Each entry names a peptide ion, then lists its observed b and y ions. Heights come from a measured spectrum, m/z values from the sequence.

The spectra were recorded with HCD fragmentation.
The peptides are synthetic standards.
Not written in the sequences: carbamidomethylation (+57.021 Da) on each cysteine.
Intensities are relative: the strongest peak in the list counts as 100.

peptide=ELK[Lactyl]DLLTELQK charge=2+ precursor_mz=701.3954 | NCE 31
(147.113 26) [y1]
(243.134 7) [b2]
(275.171 70) [y2]
(388.255 27) [y3]
(443.250 22) [b3]
(517.298 29) [y4]
(580.332 8) [y9++]
(618.346 73) [y5]
(731.430 100) [y6]
(844.514 41) [y7]
(959.541 95) [y8]
(1014.535 4) [b8]
(1159.657 30) [y9]

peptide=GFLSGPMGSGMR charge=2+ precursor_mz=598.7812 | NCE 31
(175.119 95) [y1]
(205.097 57) [b2]
(306.159 1) [y2]
(318.181 24) [b3]
(363.181 3) [y3]
(368.167 23) [y7++]
(396.678 10) [y8++]
(405.213 10) [b4]
(440.194 4) [y9++]
(450.213 8) [y4]
(496.736 3) [y10++]
(507.234 21) [y5]
(559.287 19) [b6]
(570.270 25) [y11++]
(638.275 7) [y6]
(735.328 61) [y7]
(792.349 74) [y8]
(834.381 1) [b9]
(879.381 100) [y9]
(992.465 14) [y10]

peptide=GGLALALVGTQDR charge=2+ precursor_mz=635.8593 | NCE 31
(115.050 1) [b2]
(175.119 30) [y1]
(228.134 58) [b3]
(290.146 6) [y2]
(299.171 50) [b4]
(394.717 1) [y7++]
(412.255 17) [b5]
(418.204 6) [y3]
(483.293 30) [b6]
(519.252 12) [y4]
(522.296 2) [y10++]
(576.274 100) [y5]
(578.838 1) [y11++]
(596.377 9) [b7]
(607.349 1) [y12++]
(675.342 68) [y6]
(695.445 1) [b8]
(788.426 64) [y7]
(859.463 75) [y8]
(972.547 36) [y9]
(981.573 1) [b11]
(1043.584 9) [y10]
(1156.668 1) [y11]

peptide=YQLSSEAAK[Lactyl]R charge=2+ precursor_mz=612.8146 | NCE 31
(175.119 37) [y1]
(292.129 90) [b2]
(367.196 2) [y6++]
(375.235 3) [y2]
(405.213 8) [b3]
(446.272 5) [y3]
(467.254 4) [y8++]
(492.245 1) [b4]
(517.309 13) [y4]
(525.759 1) [b9++]
(646.352 14) [y5]
(733.384 28) [y6]
(820.416 71) [y7]
(933.500 100) [y8]
(1061.559 3) [y9]

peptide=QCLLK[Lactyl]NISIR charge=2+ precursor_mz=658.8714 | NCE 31
(175.119 100) [y1]
(288.203 23) [y2]
(289.096 2) [b2]
(375.235 49) [y3]
(458.285 17) [y7++]
(488.319 25) [y4]
(514.827 9) [y8++]
(602.362 68) [y5]
(802.478 96) [y6]
(915.562 71) [y7]
(1028.646 48) [y8]

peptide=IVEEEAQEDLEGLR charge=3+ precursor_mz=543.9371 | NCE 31
(175.119 35) [y1]
(213.160 44) [b2]
(288.203 6) [y2]
(294.179 12) [y5++]
(342.202 15) [b3]
(345.224 76) [y3]
(471.245 24) [b4]
(474.267 100) [y4]
(580.283 1) [y10++]
(587.351 63) [y5]
(600.288 31) [b5]
(671.325 21) [b6]
(702.378 63) [y6]
(709.326 1) [y12++]
(799.383 14) [b7]
(831.421 55) [y7]
(928.426 3) [b8]
(959.479 11) [y8]
(1030.516 7) [y9]
(1043.453 6) [b9]
(1159.559 1) [y10]
(1288.602 2) [y11]